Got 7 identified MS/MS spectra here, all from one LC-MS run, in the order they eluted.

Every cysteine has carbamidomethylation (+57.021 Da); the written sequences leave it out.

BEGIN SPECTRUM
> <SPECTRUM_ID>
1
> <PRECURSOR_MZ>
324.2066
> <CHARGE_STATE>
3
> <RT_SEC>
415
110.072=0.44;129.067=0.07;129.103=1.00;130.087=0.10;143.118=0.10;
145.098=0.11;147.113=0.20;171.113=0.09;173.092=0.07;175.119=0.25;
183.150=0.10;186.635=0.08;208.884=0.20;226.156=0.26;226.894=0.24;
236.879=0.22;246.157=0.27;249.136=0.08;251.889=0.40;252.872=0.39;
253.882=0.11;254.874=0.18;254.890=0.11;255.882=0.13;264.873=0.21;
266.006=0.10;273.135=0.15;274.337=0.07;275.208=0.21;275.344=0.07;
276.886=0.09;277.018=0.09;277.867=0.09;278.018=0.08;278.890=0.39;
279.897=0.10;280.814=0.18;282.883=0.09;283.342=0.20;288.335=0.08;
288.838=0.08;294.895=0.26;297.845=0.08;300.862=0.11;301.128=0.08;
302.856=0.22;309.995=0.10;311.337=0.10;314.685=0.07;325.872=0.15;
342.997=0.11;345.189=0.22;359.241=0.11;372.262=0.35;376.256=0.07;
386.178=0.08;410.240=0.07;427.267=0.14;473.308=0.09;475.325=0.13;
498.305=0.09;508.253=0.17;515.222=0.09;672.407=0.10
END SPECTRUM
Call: KVAGAATPKK, 90%
Mods: none
Calculated monoisotopic mass: 969.5971 Da
Share of listed intensity explained: 23%
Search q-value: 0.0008
Labelled peaks: 129.103 [y1-H2O]; 130.087 [y1-NH3]; 147.113 [y1]; 186.635 [y3++]; 275.208 [y2]; 372.262 [y3]; 410.240 [b5-NH3]; 427.267 [b5]; 473.308 [y4]; 498.305 [b6]; 672.407 [y7]

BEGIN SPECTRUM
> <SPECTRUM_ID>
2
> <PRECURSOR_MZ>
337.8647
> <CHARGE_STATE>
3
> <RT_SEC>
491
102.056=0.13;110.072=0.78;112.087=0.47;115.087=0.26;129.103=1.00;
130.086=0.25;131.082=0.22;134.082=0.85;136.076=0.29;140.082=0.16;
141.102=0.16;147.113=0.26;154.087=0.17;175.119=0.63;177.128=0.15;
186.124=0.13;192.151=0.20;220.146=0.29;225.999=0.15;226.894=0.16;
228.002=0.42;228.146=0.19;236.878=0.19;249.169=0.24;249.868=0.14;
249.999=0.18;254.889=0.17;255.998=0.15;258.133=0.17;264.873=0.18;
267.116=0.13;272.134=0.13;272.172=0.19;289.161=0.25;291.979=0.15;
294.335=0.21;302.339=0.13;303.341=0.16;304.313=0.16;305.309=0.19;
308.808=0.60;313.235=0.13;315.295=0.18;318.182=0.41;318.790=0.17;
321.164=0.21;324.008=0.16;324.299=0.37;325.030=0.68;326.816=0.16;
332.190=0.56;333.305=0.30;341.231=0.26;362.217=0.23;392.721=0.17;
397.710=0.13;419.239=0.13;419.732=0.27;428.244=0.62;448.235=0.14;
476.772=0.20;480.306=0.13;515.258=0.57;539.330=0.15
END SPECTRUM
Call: RAIRPENR, 99%
Mods: none
Calculated monoisotopic mass: 1010.5734 Da
Share of listed intensity explained: 30%
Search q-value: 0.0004
Labelled peaks: 102.056 [imm(E)]; 112.087 [imm(R-NH3)]; 175.119 [y1]; 228.146 [b2]; 249.169 [b4++]; 258.133 [y4++]; 272.134 [y2-NH3]; 289.161 [y2]; 313.235 [a3]; 332.190 [precursor-NH3+++]; 341.231 [b3]; 362.217 [b6++]; 392.721 [y6++]; 419.239 [b7++]; 419.732 [y7-NH3++]; 428.244 [y7++]; 480.306 [b4-NH3]; 515.258 [y4]

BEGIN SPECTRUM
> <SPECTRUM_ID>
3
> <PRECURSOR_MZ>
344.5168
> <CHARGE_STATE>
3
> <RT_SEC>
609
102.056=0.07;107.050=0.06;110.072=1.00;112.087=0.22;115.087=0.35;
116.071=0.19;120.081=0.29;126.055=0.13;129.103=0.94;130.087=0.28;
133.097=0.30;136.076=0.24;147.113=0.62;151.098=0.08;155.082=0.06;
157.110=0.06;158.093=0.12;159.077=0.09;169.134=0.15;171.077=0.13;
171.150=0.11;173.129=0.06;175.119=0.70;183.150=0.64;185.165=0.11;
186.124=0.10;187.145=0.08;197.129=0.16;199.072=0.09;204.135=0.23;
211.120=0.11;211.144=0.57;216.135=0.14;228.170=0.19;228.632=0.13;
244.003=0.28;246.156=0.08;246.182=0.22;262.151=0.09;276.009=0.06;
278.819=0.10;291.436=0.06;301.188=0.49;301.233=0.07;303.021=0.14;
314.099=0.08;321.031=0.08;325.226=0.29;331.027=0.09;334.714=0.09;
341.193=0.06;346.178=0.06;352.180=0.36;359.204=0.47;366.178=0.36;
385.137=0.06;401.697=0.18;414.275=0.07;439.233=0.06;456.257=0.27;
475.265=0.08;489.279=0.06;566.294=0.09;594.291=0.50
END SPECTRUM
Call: ESDASKIPGK, 90%
Mods: none
Calculated monoisotopic mass: 1030.5295 Da
Share of listed intensity explained: 23%
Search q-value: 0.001
Labelled peaks: 102.056 [a1]; 129.103 [y1-H2O]; 130.087 [y1-NH3]; 147.113 [y1]; 151.098 [y3++]; 186.124 [y2-H2O]; 199.072 [b2-H2O]; 204.135 [y2]; 301.188 [y3]; 314.099 [b3-H2O]; 385.137 [b4-H2O]; 414.275 [y4]

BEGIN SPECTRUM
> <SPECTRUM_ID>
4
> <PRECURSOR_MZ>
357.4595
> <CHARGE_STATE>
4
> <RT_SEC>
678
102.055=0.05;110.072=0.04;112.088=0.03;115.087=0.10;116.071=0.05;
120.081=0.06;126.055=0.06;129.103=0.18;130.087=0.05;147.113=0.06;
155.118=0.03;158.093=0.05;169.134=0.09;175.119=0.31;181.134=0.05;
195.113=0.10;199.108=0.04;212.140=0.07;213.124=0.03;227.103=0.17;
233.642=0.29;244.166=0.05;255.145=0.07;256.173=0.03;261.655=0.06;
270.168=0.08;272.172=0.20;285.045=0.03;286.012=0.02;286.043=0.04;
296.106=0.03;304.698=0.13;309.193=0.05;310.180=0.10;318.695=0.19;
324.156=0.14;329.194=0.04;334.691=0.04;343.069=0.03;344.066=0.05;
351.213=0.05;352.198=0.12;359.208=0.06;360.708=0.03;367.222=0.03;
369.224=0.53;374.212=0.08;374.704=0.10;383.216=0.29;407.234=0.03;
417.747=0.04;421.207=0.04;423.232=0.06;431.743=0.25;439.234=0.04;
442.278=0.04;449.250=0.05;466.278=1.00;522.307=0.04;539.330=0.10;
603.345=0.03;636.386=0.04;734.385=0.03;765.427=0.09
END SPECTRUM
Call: KKNAPPEPVPPPR, 99%
Mods: none
Calculated monoisotopic mass: 1425.8092 Da
Share of listed intensity explained: 77%
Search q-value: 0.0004
Labelled peaks: 102.055 [imm(E)]; 112.088 [imm(R-NH3)]; 129.103 [b2++]; 158.093 [y1-NH3]; 175.119 [y1]; 195.113 [internal PP]; 199.108 [internal PE-CO]; 227.103 [internal PE]; 233.642 [y4++]; 255.145 [y2-NH3]; 261.655 [b5-NH3++]; 270.168 [b5++]; 272.172 [y2]; 310.180 [b6-NH3++]; 318.695 [b6++]; 324.156 [internal PPE]; 351.213 [y3-H2O]; 352.198 [y3-NH3]; 369.224 [y3]; 374.212 [b7-H2O++]; 374.704 [b7-NH3++]; 383.216 [b7++]; 421.207 [internal PPEP]; 423.232 [b8-NH3++]; 431.743 [b8++]; 442.278 [b4]; 449.250 [y4-NH3]; 466.278 [y4]; 522.307 [b5-NH3]; 539.330 [b5]; 636.386 [b6]; 765.427 [b7]

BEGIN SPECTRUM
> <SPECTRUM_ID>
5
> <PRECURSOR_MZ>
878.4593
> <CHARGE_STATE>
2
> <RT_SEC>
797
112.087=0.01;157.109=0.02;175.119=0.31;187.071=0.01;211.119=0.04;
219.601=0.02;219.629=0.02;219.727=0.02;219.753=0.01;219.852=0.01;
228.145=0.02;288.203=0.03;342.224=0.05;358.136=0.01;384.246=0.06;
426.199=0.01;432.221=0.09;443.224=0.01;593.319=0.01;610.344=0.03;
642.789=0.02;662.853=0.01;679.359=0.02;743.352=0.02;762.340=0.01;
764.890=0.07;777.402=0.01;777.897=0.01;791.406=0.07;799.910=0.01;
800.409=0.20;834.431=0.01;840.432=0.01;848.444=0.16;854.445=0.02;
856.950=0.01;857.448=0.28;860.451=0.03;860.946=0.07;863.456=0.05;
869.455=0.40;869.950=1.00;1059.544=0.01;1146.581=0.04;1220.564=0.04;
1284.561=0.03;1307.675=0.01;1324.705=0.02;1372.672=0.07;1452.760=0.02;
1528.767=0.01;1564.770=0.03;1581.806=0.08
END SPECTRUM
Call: ARRPESALLGGSEAGER, 99%
Mods: none
Calculated monoisotopic mass: 1754.9024 Da
Share of listed intensity explained: 68%
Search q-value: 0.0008
Labelled peaks: 112.087 [imm(R-NH3)]; 157.109 [y1-H2O]; 175.119 [y1]; 187.071 [internal GE]; 211.119 [b2-NH3]; 228.145 [b2]; 384.246 [b3]; 432.221 [y4]; 593.319 [b5-NH3]; 610.344 [b5]; 662.853 [b13++]; 679.359 [b6-H2O]; 762.340 [y8]; 764.890 [y15++]; 791.406 [b16++]; 834.431 [y16-NH3++]; 869.455 [precursor-H2O++]; 869.950 [precursor-NH3++]; 1059.544 [y11]; 1146.581 [y12]; 1307.675 [b13-NH3]; 1324.705 [b13]; 1372.672 [y14]; 1452.760 [b15]; 1528.767 [y15]; 1564.770 [b16-NH3]; 1581.806 [b16]

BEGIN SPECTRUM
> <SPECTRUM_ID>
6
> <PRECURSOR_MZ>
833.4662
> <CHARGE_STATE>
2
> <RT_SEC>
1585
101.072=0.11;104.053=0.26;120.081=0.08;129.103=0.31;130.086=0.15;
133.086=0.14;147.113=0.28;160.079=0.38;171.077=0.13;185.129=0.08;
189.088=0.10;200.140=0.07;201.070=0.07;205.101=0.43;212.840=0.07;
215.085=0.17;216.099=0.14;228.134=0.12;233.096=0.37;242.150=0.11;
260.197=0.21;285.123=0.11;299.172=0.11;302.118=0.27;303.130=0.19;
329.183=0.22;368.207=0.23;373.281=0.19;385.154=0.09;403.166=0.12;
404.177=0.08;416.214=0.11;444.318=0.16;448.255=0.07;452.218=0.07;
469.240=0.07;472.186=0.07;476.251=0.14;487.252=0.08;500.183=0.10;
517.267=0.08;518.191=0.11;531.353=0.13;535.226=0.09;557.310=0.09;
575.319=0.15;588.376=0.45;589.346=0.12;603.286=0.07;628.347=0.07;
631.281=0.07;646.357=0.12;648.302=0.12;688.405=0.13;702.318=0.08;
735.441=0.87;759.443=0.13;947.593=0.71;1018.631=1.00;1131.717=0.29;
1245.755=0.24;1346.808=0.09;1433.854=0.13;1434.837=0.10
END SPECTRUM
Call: MTSTNLALVFGSALLK, 99%
Mods: none
Calculated monoisotopic mass: 1664.9171 Da
Share of listed intensity explained: 74%
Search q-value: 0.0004
Labelled peaks: 104.053 [imm(M)]; 120.081 [imm(F)]; 129.103 [y1-H2O]; 130.086 [y1-NH3]; 147.113 [y1]; 171.077 [internal TS-H2O]; 185.129 [internal LA]; 189.088 [internal TS]; 200.140 [internal NL-CO]; 205.101 [a2]; 215.085 [b2-H2O]; 216.099 [internal TN]; 228.134 [internal NL]; 233.096 [b2]; 260.197 [y2]; 285.123 [internal STN-H2O]; 299.172 [internal NLA]; 302.118 [b3-H2O]; 303.130 [internal STN]; 329.183 [internal TNL]; 373.281 [y3]; 403.166 [b4-H2O]; 404.177 [internal TSTN]; 416.214 [internal STNL]; 444.318 [y4]; 518.191 [b5-NH3]; 531.353 [y5]; 588.376 [y6]; 631.281 [b6-NH3]; 648.302 [b6]; 702.318 [b7-NH3]; 735.441 [y7]; 947.593 [y9]; 1018.631 [y10]; 1131.717 [y11]; 1245.755 [y12]; 1346.808 [y13]

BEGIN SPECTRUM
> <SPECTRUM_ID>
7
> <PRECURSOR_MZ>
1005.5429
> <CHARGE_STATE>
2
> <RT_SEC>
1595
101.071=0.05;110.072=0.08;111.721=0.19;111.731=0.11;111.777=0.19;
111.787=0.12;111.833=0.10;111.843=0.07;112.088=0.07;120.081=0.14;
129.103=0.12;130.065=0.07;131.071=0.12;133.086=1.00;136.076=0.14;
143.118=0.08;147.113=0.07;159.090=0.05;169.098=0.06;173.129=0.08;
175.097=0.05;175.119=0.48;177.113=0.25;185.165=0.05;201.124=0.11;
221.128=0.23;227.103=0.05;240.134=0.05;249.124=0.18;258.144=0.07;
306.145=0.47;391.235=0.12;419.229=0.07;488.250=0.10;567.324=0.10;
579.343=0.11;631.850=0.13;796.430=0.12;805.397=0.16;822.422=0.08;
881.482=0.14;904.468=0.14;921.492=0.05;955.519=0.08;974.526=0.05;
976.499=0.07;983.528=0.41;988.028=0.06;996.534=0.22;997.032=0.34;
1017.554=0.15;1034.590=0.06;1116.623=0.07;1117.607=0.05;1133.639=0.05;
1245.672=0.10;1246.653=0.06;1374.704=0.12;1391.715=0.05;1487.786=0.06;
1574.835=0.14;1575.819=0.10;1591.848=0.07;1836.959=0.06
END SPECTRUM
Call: TFGISLEEVLVNEFTRR, 90%
Mods: none
Calculated monoisotopic mass: 2009.0582 Da
Share of listed intensity explained: 54%
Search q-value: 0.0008
Labelled peaks: 112.088 [imm(R-NH3)]; 120.081 [imm(F)]; 173.129 [internal IS-CO]; 175.119 [y1]; 201.124 [internal IS]; 221.128 [a2]; 240.134 [internal GIS-H2O]; 249.124 [b2]; 258.144 [internal GIS]; 306.145 [b3]; 391.235 [a4]; 419.229 [b4]; 488.250 [b5-H2O]; 567.324 [y9++]; 579.343 [y4]; 631.850 [y10++]; 796.430 [y13++]; 805.397 [y6-NH3]; 822.422 [y6]; 881.482 [y15++]; 904.468 [y7-NH3]; 921.492 [y7]; 976.499 [b9]; 996.534 [precursor-H2O++]; 997.032 [precursor-NH3++]; 1017.554 [y8-NH3]; 1116.623 [y9-NH3]; 1133.639 [y9]; 1245.672 [y10-NH3]; 1374.704 [y11-NH3]; 1391.715 [y11]; 1487.786 [y12-NH3]; 1574.835 [y13-NH3]; 1591.848 [y13]

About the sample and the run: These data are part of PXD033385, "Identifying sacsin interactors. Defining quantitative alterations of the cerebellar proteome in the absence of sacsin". Species listed for the study: Homo sapiens and Mus musculus. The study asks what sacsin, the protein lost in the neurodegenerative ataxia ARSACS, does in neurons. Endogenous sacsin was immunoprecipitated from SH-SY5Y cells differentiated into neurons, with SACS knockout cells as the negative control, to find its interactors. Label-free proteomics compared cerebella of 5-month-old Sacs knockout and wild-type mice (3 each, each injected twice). The sample: strain: SH-SY5Y; material: SH-SY5Y cells differentiated into neurons; genotype: wild type; treatment: anti-sacsin immunoprecipitation; extract: sacsin immunoprecipitation eluate; method: Q Exactive HF. Digestion was done with trypsin. Fragment ions were generated by HCD.